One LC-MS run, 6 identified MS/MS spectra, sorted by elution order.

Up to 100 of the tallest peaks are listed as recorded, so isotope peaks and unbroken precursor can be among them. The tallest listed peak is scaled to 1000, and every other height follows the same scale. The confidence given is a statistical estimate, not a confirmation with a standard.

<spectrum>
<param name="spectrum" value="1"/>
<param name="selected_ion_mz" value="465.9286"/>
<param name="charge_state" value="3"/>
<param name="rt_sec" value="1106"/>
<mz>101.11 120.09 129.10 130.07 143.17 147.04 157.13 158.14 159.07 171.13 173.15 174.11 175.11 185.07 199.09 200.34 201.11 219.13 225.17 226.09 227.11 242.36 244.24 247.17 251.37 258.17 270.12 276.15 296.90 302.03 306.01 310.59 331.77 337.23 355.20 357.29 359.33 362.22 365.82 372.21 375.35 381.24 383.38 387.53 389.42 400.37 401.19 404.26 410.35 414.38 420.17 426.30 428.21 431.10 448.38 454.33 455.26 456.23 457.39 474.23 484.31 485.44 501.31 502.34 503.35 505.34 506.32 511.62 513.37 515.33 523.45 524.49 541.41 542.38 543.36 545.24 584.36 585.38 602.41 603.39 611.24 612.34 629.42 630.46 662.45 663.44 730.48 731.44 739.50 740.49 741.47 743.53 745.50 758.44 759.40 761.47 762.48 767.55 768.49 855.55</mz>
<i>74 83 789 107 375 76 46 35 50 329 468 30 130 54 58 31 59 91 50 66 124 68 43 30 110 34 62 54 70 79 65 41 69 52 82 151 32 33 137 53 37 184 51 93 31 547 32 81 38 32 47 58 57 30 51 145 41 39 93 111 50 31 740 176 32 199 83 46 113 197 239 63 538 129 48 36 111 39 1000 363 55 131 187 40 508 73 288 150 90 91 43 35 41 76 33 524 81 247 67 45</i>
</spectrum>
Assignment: RILASPEQPQTR [near certain]
Precursor error: +0.7 ppm
Organism: Toxoplasma gondii
Annotated peaks: 129.10 is a1+; 157.13 is y1-H2O+; 175.11 is y1+; 251.37 is y4++; 258.17 is y2-H2O+; 276.15 is y2+; 383.38 is b3+; 404.26 is y3+; 454.33 is b4+; 455.26 is b4+ iso1; 484.31 is y4-NH3+; 501.31 is y4+; 502.34 is y4+ iso1; 513.37 is a5+; 523.45 is b5-H2O+; 524.49 is b5-H2O+ iso1; 541.41 is b5+; 542.38 is b5+ iso1; 602.41 is b11-H2O++; 612.34 is y5-NH3+; 629.42 is y5+; 630.46 is y5+ iso1; 758.44 is y6+; 759.40 is y6+ iso1; 767.55 is b7+; 768.49 is b7+ iso1; 855.55 is y7+

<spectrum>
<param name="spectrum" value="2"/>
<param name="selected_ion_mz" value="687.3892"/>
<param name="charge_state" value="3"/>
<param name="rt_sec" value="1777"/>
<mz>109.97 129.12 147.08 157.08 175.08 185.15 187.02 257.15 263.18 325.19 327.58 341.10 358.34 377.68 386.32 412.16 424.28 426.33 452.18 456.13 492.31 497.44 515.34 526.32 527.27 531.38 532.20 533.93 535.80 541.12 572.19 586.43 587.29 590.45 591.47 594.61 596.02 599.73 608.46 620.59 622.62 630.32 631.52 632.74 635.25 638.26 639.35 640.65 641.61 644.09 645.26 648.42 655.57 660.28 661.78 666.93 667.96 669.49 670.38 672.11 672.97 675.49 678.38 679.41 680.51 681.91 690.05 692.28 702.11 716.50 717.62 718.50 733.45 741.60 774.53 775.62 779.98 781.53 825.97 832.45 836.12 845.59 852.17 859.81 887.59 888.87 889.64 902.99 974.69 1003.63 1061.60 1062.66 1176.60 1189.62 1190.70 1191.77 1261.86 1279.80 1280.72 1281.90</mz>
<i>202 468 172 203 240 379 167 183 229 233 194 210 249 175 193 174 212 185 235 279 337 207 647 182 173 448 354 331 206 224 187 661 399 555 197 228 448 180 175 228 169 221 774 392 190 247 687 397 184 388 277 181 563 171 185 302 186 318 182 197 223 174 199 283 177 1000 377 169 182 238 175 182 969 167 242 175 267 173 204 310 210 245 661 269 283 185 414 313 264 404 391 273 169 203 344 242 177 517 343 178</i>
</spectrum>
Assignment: KKTPNIVPLSHEALADQAK [near certain]
Precursor error: +1.5 ppm
Organism: Toxoplasma gondii
Annotated peaks: 109.97 is immonium H; 129.12 is y1-H2O+ or b2++; 147.08 is y1+; 257.15 is b2+; 358.34 is b3+; 608.46 is b11++; 640.65 is y12++; 672.97 is b12++; 690.05 is y13++; 716.50 is y7+; 781.53 is b7+; 845.59 is y8+; 852.17 is y16++; 1279.80 is y12+; 1280.72 is y12+ iso1

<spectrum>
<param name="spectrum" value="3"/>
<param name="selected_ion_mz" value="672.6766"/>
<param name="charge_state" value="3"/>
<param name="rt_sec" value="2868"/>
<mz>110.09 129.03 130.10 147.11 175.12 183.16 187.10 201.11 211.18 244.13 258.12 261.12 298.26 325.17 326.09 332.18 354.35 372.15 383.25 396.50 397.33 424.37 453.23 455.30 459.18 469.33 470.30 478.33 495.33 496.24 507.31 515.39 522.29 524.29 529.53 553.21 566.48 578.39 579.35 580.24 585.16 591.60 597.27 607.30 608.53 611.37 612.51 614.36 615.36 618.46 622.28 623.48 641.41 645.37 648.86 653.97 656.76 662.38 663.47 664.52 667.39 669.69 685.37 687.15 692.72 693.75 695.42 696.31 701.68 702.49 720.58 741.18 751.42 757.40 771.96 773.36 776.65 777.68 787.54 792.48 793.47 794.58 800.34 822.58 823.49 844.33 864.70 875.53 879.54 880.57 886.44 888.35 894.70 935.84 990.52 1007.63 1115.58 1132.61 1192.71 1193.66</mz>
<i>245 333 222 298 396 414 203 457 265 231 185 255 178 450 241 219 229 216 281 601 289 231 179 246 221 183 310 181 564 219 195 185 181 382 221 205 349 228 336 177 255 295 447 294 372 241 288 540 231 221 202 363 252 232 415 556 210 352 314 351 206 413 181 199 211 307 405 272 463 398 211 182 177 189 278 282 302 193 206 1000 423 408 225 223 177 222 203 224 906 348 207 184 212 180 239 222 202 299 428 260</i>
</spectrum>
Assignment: GSQQNVPINAQSPSLYANK [near certain]
Precursor error: +0.4 ppm
Organism: Toxoplasma gondii
Annotated peaks: 147.11 is y1+; 261.12 is y2+; 332.18 is y3+; 383.25 is b4-H2O+; 478.33 is y4-NH3+; 495.33 is y4+; 496.24 is y4+ iso1; 515.39 is b5+; 608.53 is y5+; 614.36 is b6+; 615.36 is b6+ iso1; 695.42 is y6+; 751.42 is y14++; 792.48 is y7+; 793.47 is y7+ iso1; 879.54 is y8+; 880.57 is y8+ iso1; 990.52 is y9-NH3+; 1007.63 is y9+; 1192.71 is y11+; 1193.66 is y11+ iso1

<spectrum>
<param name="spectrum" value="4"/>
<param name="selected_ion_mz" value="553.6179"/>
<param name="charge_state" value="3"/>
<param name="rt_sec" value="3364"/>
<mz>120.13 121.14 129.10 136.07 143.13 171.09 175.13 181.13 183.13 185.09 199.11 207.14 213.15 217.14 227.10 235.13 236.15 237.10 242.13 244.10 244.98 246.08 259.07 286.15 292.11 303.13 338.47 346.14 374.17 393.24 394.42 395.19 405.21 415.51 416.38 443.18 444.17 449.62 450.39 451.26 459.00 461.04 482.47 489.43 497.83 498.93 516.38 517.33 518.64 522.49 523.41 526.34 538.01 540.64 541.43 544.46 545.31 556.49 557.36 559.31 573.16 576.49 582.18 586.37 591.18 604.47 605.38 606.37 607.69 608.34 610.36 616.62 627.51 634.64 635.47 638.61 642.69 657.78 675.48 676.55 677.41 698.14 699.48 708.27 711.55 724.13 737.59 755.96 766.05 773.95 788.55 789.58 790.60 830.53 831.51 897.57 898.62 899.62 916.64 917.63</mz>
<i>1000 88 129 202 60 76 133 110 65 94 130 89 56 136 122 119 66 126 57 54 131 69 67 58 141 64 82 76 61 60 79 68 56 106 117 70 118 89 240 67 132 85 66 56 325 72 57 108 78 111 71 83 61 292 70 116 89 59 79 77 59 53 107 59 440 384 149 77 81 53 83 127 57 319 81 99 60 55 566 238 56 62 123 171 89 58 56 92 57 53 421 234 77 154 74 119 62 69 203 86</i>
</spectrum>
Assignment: EDFSTYQLASTIKR [near certain]
Precursor error: +0.4 ppm
Organism: Toxoplasma gondii
Annotated peaks: 120.13 is immonium F; 136.07 is immonium Y; 175.13 is y1+; 217.14 is a2+; 227.10 is b2-H2O+; 338.47 is y6++; 374.17 is b3-H2O+; 416.38 is y3+; 459.00 is y8++; 517.33 is y4+; 540.64 is y9++; 586.37 is y5-H2O+; 591.18 is y10++; 604.47 is y5+; 605.38 is y5+ iso1; 634.64 is y11++; 675.48 is y6+; 676.55 is y6+ iso1; 708.27 is y12++; 788.55 is y7+; 789.58 is y7+ iso1; 916.64 is y8+; 917.63 is y8+ iso1

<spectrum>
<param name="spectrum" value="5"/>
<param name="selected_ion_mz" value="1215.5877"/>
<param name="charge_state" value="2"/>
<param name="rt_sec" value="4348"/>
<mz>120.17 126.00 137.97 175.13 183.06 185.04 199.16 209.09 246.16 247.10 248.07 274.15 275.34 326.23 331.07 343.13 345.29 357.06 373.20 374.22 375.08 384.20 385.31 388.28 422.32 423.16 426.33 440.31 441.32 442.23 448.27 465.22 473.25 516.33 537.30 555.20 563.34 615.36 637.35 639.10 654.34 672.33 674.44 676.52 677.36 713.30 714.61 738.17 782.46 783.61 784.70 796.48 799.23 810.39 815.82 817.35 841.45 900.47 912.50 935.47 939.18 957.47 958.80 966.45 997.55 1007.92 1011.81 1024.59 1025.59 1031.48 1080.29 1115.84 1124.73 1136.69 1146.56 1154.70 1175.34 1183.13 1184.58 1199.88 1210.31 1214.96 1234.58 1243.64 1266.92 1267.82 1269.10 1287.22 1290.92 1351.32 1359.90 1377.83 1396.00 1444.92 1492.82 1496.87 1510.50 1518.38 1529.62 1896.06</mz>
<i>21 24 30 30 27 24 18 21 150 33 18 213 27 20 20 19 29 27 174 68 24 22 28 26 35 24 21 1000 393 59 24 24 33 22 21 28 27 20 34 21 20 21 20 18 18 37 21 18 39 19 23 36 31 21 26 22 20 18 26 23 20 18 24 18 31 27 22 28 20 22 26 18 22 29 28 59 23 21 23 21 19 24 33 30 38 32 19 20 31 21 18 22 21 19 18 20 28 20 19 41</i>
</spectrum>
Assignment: C(+57.02)IVVGGSM(+15.99)DTQLELEQVDPPAR [near certain]
Precursor error: +1.7 ppm
Organism: Toxoplasma gondii
Annotated peaks: 175.13 is y1+; 246.16 is y2+ or a2+; 274.15 is b2+; 345.29 is a3+; 373.20 is b3+; 422.32 is y4-H2O+; 440.31 is y4+; 441.32 is y4+ iso1; 537.30 is y5-H2O+; 555.20 is y5+; 637.35 is y6-NH3+; 654.34 is y6+; 782.46 is y7+; 783.61 is y7+ iso1; 935.47 is b9+; 1024.59 is y9+; 1025.59 is y9+ iso1; 1146.56 is b11-H2O+; 1377.83 is y12-NH3+

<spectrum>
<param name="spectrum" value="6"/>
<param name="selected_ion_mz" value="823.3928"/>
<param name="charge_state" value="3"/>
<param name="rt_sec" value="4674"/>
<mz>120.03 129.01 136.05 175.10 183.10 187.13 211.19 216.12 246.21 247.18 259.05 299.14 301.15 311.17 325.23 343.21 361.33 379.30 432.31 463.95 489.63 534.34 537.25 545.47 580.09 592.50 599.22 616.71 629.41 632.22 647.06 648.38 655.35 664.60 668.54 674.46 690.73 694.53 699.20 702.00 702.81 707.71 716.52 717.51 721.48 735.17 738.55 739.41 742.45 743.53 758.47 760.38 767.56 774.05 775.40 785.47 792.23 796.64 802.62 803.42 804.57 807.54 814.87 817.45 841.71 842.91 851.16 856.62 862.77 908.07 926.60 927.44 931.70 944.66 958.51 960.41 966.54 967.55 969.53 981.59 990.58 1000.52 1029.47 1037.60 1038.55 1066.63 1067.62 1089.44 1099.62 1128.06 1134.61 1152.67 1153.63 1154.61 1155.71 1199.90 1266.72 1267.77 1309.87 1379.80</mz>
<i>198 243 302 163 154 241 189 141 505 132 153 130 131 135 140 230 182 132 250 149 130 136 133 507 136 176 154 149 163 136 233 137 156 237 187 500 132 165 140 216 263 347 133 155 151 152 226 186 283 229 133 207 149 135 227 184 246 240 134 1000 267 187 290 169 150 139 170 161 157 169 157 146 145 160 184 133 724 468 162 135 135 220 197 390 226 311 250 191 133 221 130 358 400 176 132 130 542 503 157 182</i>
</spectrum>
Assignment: EM(+15.99)KELLNSQLNDAYEELADAR [near certain]
Precursor error: +1.2 ppm
Organism: Toxoplasma gondii
Annotated peaks: 136.05 is immonium Y; 175.10 is y1+; 246.21 is y2+; 361.33 is y3+; 432.31 is y4+; 534.34 is b4+; 545.47 is y5+; 629.41 is b5-H2O+; 674.46 is y6+; 690.73 is y12++; 707.71 is b12-H2O++; 716.52 is b12++; 742.45 is b6-H2O+; 785.47 is y7-H2O+; 803.42 is y7+; 804.57 is y7+ iso1; 966.54 is y8+; 967.55 is y8+ iso1; 1037.60 is y9+; 1038.55 is y9+ iso1; 1152.67 is y10+; 1266.72 is y11+; 1267.77 is y11+ iso1; 1379.80 is y12+

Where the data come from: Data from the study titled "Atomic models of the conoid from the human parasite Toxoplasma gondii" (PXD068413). The biological material was derived from Toxoplasma gondii. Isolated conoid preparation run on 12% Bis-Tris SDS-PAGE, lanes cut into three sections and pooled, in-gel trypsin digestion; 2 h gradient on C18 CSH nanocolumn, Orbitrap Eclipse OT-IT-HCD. Digest: trypsin. MS used: Orbitrap Eclipse. Fragment tolerance: 0.5 m/z.